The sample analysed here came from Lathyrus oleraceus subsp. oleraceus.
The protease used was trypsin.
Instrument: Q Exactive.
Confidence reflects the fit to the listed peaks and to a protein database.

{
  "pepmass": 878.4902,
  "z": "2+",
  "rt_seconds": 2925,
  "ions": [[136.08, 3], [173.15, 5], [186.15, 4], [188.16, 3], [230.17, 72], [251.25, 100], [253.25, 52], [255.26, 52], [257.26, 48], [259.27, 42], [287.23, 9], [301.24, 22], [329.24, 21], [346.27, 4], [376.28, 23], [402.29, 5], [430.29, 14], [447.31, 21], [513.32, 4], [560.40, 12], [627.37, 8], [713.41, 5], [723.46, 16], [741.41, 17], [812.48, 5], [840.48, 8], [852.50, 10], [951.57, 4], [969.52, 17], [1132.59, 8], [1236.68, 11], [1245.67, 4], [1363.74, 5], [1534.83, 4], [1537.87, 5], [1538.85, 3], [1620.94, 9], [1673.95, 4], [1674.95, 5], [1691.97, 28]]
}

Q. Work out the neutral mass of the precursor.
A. Take the m/z, subtract 1.00728, multiply what remains by 2, and you get 1754.966 Da.

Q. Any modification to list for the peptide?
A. Yes, the following: a TMT 6/10/11-plex tag on the N-terminus, oxidation on M3 and a TMT 6/10/11-plex tag on K11.

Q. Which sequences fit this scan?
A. (tmt)-VTM(ox)NNVEYLAK(tmt)
Confidence: very strong, 99%

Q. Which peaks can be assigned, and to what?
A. {"376.28": "y1", "447.31": "y2", "560.40": "y3", "723.46": "y4", "852.50": "y5", "951.57": "y6", "329.24": "b1", "430.29": "b2", "1363.74": "y10-CH4SO", "513.32": "b3-CH4SO", "627.37": "b4-CH4SO", "741.41": "b5-CH4SO", "840.48": "b6-CH4SO", "969.52": "b7-CH4SO", "1132.59": "b8-CH4SO", "1245.67": "b9-CH4SO", "301.24": "a1", "402.29": "a2", "136.08": "immonium Y", "230.17": "intact tag"}

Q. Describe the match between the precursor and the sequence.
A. The calculated value is m/z 878.4894, and the resulting error is +0.9 ppm.

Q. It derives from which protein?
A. Water stress and hypersensitive response domain-containing protein (KIW84_045346, A0A9D5AWM0, Pisum sativum), residues 34 to 44.

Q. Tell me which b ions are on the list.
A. b1 and b2.